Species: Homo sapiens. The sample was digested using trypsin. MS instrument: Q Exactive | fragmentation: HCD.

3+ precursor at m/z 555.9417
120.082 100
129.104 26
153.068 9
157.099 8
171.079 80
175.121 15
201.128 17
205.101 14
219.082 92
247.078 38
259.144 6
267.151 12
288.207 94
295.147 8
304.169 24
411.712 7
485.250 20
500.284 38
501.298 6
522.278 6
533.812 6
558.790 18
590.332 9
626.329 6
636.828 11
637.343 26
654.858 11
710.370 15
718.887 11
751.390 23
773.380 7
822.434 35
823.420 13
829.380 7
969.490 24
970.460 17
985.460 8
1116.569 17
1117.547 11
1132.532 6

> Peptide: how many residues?
Length: 14 residues.

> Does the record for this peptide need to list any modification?
Modifications to report: none.

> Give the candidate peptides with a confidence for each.
DMFGVFFANHPDLR, 99%

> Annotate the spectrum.
imm. F = 120.082, internal GV-CO = 129.104, internal GV = 157.099, y1 = 175.121, internal FG = 205.101, a2 = 219.082, b2 = 247.078, internal FF-CO = 267.151, y2 = 288.207, internal FF = 295.147, internal FGV = 304.169, y7++ = 411.712, y8++ = 485.250, y4 = 500.284, y9++ = 558.790, y11++ = 636.828, y5 = 637.343, y12++ = 710.370, y6 = 751.390, y7 = 822.434, y8 = 969.490, y9 = 1116.569

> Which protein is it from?
NADH dehydrogenase [ubiquinone] iron-sulfur protein 3, mitochondrial (NDUFS3, O75489), residues 172 to 185.